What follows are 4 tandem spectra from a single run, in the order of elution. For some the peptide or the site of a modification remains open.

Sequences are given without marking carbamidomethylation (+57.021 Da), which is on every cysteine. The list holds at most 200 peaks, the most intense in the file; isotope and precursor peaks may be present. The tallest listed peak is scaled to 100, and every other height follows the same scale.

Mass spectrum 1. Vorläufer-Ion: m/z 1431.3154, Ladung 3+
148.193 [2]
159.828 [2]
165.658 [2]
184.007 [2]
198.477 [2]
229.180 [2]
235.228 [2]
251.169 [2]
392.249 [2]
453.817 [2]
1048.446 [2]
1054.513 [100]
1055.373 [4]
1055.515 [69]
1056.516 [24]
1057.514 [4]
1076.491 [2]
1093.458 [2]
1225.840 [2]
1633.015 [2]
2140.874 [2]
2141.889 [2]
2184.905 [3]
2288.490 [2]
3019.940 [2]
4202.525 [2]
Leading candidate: unknown
Precursor neutral mass: 4290.924 Da

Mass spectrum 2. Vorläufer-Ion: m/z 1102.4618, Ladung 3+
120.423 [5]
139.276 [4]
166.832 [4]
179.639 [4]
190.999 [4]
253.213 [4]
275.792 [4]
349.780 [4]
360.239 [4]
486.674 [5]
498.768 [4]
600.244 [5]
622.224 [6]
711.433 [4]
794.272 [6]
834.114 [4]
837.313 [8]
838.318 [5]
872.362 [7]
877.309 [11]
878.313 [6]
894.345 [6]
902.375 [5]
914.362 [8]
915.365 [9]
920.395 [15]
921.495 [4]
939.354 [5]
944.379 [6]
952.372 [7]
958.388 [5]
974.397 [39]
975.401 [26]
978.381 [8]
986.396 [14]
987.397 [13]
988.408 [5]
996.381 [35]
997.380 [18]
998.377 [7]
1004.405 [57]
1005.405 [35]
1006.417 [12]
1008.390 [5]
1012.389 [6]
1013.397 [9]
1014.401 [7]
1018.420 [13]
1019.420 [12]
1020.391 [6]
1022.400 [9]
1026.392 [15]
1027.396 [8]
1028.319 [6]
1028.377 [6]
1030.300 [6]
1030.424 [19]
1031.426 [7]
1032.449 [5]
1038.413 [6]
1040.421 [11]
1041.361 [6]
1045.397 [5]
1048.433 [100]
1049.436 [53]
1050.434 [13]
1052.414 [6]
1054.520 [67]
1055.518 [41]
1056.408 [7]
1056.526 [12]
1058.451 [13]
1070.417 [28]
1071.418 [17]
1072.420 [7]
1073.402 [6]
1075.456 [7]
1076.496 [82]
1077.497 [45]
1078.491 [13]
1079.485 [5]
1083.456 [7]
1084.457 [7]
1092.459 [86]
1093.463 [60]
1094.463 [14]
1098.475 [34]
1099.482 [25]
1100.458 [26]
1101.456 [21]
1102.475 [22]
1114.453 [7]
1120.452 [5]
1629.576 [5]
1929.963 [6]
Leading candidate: none found
Precursor neutral mass: 3304.364 Da

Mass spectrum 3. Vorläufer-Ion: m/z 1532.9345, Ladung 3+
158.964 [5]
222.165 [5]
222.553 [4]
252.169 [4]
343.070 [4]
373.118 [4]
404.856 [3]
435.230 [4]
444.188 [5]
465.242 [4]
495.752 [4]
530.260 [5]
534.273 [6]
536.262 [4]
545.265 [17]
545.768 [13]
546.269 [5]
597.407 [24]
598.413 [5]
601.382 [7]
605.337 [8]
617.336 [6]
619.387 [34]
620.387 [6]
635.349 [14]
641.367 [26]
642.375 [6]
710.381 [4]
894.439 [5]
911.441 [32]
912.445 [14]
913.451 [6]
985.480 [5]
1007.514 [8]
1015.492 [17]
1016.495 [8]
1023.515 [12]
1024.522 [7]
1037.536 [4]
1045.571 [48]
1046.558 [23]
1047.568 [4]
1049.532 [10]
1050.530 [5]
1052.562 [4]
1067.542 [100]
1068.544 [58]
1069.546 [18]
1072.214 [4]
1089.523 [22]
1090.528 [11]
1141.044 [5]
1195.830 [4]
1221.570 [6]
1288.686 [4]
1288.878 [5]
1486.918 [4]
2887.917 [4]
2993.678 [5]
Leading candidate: no reliable match
Precursor neutral mass: 4595.782 Da

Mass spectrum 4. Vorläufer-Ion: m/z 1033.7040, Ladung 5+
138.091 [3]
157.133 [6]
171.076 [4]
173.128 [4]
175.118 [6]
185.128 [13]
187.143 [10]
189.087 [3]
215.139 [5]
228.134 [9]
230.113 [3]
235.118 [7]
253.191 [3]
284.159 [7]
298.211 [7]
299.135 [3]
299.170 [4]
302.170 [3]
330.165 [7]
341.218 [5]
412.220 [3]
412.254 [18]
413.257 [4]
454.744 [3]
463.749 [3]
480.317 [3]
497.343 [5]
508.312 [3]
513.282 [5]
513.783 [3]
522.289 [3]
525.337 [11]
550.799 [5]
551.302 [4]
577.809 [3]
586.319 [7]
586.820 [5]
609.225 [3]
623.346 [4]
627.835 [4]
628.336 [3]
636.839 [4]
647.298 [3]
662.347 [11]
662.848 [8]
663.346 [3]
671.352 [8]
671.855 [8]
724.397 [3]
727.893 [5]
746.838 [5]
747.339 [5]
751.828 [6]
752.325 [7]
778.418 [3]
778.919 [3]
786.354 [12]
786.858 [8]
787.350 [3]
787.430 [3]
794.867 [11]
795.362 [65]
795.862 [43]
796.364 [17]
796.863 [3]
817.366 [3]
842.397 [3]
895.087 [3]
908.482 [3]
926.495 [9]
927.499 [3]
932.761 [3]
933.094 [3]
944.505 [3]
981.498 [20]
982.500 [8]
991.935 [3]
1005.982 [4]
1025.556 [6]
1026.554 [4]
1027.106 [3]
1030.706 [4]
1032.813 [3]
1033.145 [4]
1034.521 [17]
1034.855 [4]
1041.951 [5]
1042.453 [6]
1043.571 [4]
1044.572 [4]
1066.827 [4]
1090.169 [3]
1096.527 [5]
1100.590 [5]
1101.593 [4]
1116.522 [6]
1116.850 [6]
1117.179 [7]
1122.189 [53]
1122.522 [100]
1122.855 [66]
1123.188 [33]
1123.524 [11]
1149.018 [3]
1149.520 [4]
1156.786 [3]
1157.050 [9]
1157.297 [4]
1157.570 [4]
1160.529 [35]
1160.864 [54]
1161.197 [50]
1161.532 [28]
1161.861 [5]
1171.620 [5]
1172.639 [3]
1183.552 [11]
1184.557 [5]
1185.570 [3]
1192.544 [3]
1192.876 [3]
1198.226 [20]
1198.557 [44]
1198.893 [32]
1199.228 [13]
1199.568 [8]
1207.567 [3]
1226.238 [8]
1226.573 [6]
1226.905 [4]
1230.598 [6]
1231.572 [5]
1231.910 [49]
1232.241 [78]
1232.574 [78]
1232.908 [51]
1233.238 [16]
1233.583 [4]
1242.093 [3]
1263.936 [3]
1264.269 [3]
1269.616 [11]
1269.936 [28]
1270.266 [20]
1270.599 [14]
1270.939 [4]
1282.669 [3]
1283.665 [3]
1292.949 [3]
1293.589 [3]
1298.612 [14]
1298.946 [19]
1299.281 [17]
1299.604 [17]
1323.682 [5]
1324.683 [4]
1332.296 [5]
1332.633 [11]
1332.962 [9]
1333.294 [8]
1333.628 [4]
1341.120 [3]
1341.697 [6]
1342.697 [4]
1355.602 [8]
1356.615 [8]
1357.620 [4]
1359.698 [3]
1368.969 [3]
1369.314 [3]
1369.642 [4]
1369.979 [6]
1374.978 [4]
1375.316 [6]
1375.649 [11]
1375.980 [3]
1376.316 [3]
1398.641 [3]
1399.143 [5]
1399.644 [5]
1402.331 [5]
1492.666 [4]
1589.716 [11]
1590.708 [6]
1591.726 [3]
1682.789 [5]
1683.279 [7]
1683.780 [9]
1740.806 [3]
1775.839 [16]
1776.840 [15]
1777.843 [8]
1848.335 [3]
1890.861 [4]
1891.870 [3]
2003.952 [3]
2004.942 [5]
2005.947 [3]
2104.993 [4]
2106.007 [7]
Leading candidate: unknown
Precursor neutral mass: 5163.484 Da

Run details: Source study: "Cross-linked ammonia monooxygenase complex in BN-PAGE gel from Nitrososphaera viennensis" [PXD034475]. Sample species: Nitrososphaera viennensis EN76. Sample details: strain: EN76; material: membrane protein complex (ammonia monooxygenase band); treatment: DSSO cross-linking; medium: freshwater medium with ammonium chloride and pyruvate, continuous culture; extract: DDM membrane extract, BN-PAGE band 7. Peptides were generated by digestion with trypsin. Note that the data were acquired on Q Exactive HF with HCD fragmentation.